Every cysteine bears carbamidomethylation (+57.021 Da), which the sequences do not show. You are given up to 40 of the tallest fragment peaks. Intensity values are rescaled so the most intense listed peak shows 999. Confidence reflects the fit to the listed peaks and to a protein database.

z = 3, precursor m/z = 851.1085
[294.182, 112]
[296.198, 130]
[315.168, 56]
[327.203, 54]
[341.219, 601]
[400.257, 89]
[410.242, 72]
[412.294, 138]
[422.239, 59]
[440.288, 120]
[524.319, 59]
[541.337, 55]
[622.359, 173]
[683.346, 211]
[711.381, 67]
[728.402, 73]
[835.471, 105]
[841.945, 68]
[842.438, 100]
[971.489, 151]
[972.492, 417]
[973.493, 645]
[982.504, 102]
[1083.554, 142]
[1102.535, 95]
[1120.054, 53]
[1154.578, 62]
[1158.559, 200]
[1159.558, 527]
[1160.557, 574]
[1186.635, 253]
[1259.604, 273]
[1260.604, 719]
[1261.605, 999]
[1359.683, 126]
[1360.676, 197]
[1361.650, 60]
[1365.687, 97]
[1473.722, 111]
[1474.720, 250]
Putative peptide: VTLTAADKLSADPNATM[Oxidation]NVSLQFK (confidence 0.90)
Modifications: oxidation on M17; Mass error: +1.5 ppm; Matched intensity: 16%; Backbone bonds with an ion: 7 of 23; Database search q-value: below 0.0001; Protein: Type VI secretion system-associated protein (MXAN_4807, Q1D305); Organism: Myxococcus xanthus; Residues whose order the peaks leave open: V1-D12, P13-A15, N18-V19, S20-L21, F23-K24
Peak assignments: 294.182 y2, 296.198 b3-H2O, 422.239 y3, 622.359 y5, 683.346 y12²⁺, 835.471 y7, 982.504 y8, 1083.554 y9, 1186.635 b12, 1365.687 y12

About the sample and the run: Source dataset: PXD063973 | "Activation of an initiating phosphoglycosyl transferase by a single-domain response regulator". Taxonomy: Myxococcus xanthus DK 1622. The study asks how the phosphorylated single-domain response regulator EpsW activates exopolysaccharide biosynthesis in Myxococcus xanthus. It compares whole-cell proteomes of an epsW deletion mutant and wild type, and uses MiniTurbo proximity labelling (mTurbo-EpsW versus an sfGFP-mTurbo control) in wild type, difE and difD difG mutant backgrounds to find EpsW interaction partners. Experimental condition: strain: DK1622 background; material: cells. The digest was prepared with trypsin. Instrument and fragmentation method: Orbitrap Exploris 480, HCD.